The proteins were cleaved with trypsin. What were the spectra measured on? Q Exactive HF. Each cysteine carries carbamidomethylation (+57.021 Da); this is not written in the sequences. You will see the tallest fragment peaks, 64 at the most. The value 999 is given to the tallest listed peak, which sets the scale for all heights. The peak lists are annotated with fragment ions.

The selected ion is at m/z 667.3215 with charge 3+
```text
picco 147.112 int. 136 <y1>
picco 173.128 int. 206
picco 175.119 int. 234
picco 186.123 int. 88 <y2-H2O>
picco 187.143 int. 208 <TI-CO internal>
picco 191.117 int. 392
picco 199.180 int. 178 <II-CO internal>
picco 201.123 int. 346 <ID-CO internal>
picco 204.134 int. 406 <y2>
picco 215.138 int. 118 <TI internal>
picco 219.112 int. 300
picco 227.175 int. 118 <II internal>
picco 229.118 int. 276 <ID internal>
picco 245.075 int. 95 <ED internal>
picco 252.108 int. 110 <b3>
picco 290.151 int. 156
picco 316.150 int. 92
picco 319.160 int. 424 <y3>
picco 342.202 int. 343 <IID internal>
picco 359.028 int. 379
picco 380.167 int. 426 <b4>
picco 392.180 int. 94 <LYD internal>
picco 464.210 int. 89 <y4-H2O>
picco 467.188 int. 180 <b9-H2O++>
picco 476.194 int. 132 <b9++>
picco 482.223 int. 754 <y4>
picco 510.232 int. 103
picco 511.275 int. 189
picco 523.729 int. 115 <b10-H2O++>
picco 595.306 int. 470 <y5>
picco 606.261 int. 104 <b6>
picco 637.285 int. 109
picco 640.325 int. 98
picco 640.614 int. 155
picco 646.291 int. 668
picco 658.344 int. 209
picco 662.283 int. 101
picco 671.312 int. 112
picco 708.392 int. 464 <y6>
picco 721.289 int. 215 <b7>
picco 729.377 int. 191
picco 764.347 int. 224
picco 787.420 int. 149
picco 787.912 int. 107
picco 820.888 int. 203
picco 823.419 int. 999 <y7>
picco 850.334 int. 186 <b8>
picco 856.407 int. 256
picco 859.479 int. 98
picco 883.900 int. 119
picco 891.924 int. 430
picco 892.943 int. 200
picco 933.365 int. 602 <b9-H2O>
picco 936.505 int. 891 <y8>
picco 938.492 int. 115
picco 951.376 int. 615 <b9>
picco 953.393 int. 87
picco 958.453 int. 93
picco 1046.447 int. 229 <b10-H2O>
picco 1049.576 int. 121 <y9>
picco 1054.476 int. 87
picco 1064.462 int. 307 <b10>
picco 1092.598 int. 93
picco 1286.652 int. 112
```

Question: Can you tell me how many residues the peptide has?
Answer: It has 18 residues.

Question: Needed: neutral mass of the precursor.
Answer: From (m/z − 1.00728) × 3 we get 1998.943 Da.

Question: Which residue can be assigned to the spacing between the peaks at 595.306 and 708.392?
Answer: Peak-to-peak difference 113.086; matches leucine or isoleucine (L/I), residue mass 113.084.

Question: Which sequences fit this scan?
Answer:
1. GGHQPEDETIIDLLYDGK, probability 90%

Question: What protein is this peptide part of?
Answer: Hydroxymethylpyrimidine/phosphomethylpyrimidine kinase (BATR1942_03500, A0ABM5LUY3), residues 176 to 193.